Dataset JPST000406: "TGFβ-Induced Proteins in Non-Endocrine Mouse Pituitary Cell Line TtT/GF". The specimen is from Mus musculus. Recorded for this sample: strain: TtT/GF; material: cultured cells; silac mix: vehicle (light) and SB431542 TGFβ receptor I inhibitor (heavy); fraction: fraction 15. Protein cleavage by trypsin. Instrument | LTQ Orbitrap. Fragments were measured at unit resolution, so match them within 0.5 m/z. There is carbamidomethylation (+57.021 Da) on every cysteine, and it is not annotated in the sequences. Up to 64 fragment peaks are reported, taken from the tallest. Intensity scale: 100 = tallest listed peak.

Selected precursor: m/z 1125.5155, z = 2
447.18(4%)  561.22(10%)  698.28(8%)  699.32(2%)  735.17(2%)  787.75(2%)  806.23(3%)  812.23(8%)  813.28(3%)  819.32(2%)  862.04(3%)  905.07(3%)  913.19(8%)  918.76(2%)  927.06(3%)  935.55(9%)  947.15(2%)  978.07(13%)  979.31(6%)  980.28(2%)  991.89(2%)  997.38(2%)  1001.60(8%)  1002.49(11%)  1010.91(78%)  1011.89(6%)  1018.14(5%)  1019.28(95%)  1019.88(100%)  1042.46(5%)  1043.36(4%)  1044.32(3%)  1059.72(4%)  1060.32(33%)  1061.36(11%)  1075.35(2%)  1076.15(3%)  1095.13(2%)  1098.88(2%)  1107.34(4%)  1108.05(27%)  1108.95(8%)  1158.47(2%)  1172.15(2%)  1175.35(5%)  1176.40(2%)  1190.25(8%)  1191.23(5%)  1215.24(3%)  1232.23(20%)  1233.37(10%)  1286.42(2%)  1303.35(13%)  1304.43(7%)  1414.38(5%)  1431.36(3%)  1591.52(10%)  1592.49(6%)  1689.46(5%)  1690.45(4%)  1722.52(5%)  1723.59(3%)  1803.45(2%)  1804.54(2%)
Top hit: VIPAFMCQAGDFTNHNGTGGR (prob. 99%)
Mods: only the fixed ones
Elemental formula: C95H144N30O30S2
Precursor mass error: +2.6 ppm
Order not shown by the fragments: V1-I2, P3-A4, G17-R21
Interpreted peaks:
y5: 447.18
y6: 561.22
y7: 698.28
y7 13C: 699.32
y8: 812.23
y8 13C: 813.28
b7: 819.32
y9: 913.19
y17(2+): 935.55
b8: 947.15
b9: 1018.14
y19(2+): 1019.88
y10-18: 1042.46
y10: 1060.32
y10 13C: 1061.36
b10: 1075.35
y11: 1175.35
y11 13C: 1176.40
b11: 1190.25
b11 13C: 1191.23
y12-17: 1215.24
y12: 1232.23
y12 13C: 1233.37
y13-17: 1286.42
y13: 1303.35
y13 13C: 1304.43
y14-17: 1414.38
y14: 1431.36
y15: 1591.52
y15 13C: 1592.49
b15: 1689.46
b15 13C: 1690.45
y16: 1722.52
y16 13C: 1723.59
b16: 1803.45
b16 13C: 1804.54